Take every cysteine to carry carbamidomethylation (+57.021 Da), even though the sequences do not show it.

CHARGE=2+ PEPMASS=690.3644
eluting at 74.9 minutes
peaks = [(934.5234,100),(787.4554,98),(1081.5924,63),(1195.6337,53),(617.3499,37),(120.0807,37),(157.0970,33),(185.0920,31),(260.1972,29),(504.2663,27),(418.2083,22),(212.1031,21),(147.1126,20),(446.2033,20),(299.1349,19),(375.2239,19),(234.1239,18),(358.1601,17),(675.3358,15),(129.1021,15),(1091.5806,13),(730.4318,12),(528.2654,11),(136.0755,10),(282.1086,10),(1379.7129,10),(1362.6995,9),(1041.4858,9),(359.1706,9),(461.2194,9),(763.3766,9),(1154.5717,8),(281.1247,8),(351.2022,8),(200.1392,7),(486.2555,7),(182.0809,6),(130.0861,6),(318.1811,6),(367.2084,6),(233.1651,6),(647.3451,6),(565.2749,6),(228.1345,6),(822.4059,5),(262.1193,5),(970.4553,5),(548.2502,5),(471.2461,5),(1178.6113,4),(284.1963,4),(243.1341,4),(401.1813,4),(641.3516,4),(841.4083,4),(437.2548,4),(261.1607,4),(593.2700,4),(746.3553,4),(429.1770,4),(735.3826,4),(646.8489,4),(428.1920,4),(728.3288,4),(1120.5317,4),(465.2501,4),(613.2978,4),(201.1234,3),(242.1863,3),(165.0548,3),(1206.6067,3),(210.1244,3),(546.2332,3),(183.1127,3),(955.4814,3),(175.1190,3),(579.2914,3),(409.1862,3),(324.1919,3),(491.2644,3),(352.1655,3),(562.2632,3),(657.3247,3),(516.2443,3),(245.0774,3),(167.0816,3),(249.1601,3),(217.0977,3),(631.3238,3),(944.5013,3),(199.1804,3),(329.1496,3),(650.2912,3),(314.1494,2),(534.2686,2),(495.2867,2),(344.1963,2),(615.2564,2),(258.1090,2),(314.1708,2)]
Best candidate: SPNFFGIIEDLK (0.99)
Modified residues: none
Calculated monoisotopic mass: 1378.7133 Da
Bonds covered: 11 of 11
Observed mass: 1378.714 Da
Specificity: one end was not made by the enzyme
Residues the ladder does not order: none
Fragment annotation: 120.0807 is imm F | 129.1021 is y1-H2O+ | 130.0861 is y1-NH3+ | 147.1126 is y1+ | 157.0970 is a2+ | 167.0816 is b2-H2O+ | 185.0920 is b2+ | 212.1031 is PN internal | 234.1239 is NF-CO internal | 242.1863 is y2-H2O+ | 243.1341 is IE internal | 245.0774 is ED internal | 260.1972 is y2+ | 262.1193 is NF internal | 281.1247 is b3-H2O+ | 282.1086 is b3-NH3+ | 284.1963 is GII internal | 299.1349 is b3+ | 318.1811 is FGI internal | 352.1655 is FFG internal | 358.1601 is IED internal | 359.1706 is PNF internal | 375.2239 is y3+ | 409.1862 is NFF internal | 418.2083 is a4+ | 428.1920 is b4-H2O+ | 429.1770 is b4-NH3+ | 446.2033 is b4+ | 465.2501 is FFGI internal | 471.2461 is IIED internal | 486.2555 is y4-H2O+ | 504.2663 is y4+ | 565.2749 is a5+ | 593.2700 is b5+ | 617.3499 is y5+ | 646.8489 is y11++ | 650.2912 is b6+ | 730.4318 is y6+ | 735.3826 is a7+ | 746.3553 is b7-NH3+ | 763.3766 is b7+ | 787.4554 is y7+ | 934.5234 is y8+ | 1081.5924 is y9+ | 1120.5317 is b10+ | 1178.6113 is y10-NH3+ | 1195.6337 is y10+ | 1379.7129 is prec+

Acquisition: The protein sample was treated with trypsin for digestion. Note that the instrument was Orbitrap Exploris 480.